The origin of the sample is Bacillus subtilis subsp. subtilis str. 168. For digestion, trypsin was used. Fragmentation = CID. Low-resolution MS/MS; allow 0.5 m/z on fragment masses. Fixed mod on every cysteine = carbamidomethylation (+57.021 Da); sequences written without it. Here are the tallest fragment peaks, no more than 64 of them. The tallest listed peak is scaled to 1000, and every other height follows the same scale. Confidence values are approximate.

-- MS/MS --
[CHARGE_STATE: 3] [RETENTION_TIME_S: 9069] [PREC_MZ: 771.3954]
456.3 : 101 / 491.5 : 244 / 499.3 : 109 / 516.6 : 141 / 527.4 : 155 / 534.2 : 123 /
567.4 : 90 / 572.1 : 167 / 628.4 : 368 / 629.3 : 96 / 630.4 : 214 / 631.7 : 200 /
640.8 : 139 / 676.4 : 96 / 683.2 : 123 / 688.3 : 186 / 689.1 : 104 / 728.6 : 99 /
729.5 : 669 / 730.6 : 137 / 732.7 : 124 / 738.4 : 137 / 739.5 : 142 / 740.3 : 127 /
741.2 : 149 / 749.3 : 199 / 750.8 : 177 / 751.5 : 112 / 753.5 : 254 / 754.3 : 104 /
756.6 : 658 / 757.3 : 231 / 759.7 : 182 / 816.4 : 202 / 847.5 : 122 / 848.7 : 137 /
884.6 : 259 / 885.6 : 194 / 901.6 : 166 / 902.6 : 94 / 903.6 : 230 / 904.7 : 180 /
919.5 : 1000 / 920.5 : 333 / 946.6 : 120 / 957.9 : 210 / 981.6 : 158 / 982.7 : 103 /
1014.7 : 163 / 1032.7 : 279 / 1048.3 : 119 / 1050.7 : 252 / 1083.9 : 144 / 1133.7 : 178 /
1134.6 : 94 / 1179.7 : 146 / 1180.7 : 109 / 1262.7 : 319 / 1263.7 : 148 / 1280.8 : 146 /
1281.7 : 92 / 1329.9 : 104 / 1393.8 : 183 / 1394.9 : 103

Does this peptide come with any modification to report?
Yes; oxidation on M5.

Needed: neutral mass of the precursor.
Take the m/z, subtract 1.00728, multiply what remains by 3, and you get 2311.164 Da.

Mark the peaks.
{"y4": 456.3, "y5": 527.4, "y6": 628.4, "y7": 756.6, "y8": 919.5, "y9": 1032.7, "y10": 1133.7, "y10 2+": 567.4, "y11": 1262.7, "y13 2+": 749.3, "b5": 630.4, "b6": 729.5, "b7": 816.4, "b8": 903.6, "b9": 1050.7, "b10": 1179.7, "b12": 1393.8, "b19 2+": 1083.9, "y7-NH3": 739.5, "y8-H2O": 901.6, "y9-H2O": 1014.7, "b15-H2O 2+": 884.6, "y6 M+1": 629.3, "b6 M+1": 730.6, "y8-H2O M+1": 902.6, "y8 M+1": 920.5, "y10 M+1": 1134.6, "b10 M+1": 1180.7, "y11 M+1": 1263.7, "b12 M+1": 1394.9}

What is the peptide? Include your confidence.
LRNVM[+15.9949]VSSFETIYQTAATHK (very strong, 99%)